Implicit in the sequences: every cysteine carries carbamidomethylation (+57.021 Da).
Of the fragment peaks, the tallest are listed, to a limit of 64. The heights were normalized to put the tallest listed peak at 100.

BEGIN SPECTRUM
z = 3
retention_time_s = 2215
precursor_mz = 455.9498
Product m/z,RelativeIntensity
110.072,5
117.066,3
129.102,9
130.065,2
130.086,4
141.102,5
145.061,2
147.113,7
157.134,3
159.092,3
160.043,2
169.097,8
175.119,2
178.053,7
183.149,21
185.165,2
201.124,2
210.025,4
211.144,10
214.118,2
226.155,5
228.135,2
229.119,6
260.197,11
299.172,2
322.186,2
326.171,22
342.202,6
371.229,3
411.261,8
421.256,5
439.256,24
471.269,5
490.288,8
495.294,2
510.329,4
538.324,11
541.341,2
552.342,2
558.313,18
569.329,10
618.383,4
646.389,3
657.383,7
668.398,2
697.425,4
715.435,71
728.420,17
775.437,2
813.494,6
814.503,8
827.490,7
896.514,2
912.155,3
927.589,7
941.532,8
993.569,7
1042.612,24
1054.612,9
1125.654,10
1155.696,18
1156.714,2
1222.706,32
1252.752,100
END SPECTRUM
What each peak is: y1 = 147.113 | y2 = 260.197 | y4 = 490.288 | y5 = 618.383 | y6 = 715.435 | y7 = 814.503 | y8 = 927.589 | y9 = 1042.612 | y10 = 1155.696 | y11 = 1252.752 | b2 = 211.144 | b4 = 439.256 | b5 = 552.342 | y1-H2O = 129.102 | y1-NH3 = 130.086 | y3-H2O = 371.229 | y6-H2O = 697.425 | a2 = 183.149 | a4 = 411.261 | int(LD-CO) = 201.124 | int(PK) = 226.155 | int(LD) = 229.119 | int(PLD) = 326.171 | int(LDL) = 342.202 | int(PLDLV) = 538.324 | int(PKTEI) = 569.329
Likeliest peptide: IPLDLVPKTEIK
P(correct): 99%
Also possible: none close
Modified residues: none | Theoretical neutral mass: 1364.8279 Da | Precursor mass error: -0.2 ppm | Matched intensity: 66% | Bond coverage: 10 of 11 | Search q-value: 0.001 | Residues whose order the peaks leave open: T9-E10

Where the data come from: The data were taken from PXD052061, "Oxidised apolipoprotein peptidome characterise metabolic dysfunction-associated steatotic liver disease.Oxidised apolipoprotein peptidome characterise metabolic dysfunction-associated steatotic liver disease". This one is from Homo sapiens. Sample conditions: material: serum. Digestion enzyme: none used. MS/MS acquired on Q Exactive.